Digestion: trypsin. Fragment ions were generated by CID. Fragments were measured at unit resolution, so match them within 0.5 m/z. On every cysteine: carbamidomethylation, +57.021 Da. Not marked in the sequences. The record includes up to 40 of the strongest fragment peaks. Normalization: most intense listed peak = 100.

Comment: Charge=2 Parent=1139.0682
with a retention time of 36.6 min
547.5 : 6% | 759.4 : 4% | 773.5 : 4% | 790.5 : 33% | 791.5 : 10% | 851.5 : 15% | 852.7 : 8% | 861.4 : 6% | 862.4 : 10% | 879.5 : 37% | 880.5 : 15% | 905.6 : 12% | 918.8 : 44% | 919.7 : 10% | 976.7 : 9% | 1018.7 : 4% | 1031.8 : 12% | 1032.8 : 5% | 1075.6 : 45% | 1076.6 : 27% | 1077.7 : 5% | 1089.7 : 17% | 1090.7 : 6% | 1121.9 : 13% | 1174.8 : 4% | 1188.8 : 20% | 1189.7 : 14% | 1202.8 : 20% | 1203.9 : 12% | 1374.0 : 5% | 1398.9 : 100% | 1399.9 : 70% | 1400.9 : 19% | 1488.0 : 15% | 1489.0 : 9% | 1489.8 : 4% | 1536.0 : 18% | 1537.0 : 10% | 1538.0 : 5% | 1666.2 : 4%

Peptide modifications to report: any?
No, there is none to report.

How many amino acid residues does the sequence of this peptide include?
The peptide is 21 residues long.

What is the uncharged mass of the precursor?
Neutral mass: 2276.122 Da; formula: (m/z − 1.00728) × 2.

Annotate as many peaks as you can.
{"y5": 547.5, "y7 +NE": 790.5, "y8 +D": 905.6, "y9 +L": 1018.7, "y10 +G": 1075.6, "y11 +I": 1188.8, "y13 +PI": 1398.9, "y14 +H": 1536.0, "y17 2+ +GNE": 918.8, "b8": 879.5, "b9 +P": 976.7, "b10 +I": 1089.7, "b11 +I": 1202.8, "b14 +GLD": 1488.0, "y7-NH3": 773.5, "b8-H2O": 861.4, "b8-NH3": 862.4, "a8": 851.5, "a11": 1174.8, "y7 M+1": 791.5, "b8 M+1": 880.5, "y10 M+1": 1076.6, "b10 M+1": 1090.7, "y11 M+1": 1189.7, "b11 M+1": 1203.9, "y13 M+1": 1399.9, "b14 M+1": 1489.0, "y14 M+1": 1537.0}

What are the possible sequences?
VVQDGNEHPIIGLDNEALSTR [almost certain]

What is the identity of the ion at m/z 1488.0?
m/z 1488.0, ion b14, the first 14 residues (VVQDGNEHPIIGLD), charge 1+.